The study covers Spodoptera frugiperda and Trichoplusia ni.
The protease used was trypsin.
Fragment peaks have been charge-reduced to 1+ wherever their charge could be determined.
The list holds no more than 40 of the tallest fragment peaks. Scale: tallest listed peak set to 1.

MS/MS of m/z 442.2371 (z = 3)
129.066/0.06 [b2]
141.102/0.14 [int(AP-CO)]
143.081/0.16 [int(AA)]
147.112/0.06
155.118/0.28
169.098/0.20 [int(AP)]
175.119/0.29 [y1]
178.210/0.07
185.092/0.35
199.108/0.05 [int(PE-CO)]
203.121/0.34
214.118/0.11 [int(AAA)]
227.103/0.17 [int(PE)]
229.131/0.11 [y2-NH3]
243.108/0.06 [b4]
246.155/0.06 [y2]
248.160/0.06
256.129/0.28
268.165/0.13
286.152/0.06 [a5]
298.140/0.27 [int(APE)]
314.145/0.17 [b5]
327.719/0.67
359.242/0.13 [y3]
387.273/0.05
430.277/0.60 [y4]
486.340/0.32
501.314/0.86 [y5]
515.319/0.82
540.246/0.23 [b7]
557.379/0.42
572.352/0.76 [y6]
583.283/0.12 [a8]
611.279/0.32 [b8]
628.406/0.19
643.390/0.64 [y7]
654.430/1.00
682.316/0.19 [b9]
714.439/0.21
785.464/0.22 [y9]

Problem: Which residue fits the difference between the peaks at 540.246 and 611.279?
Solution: For a gap of 71.033, the match is alanine (A), with residue mass 71.037.

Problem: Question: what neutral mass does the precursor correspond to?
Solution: Neutral mass: 1323.689 Da; formula: (m/z − 1.00728) × 3.

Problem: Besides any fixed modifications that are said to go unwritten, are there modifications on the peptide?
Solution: Negative.

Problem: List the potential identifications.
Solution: AGGGAPEAAAAAALAR
How sure: firm

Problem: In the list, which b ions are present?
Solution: b2, b4, b5, b7, b8 and b9.

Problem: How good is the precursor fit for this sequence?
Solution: Calculated m/z: 442.2371; error: 0.0 ppm.

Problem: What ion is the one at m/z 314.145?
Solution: mz=314.145; ion=b5; description=the first 5 residues (AGGGA), charge 1+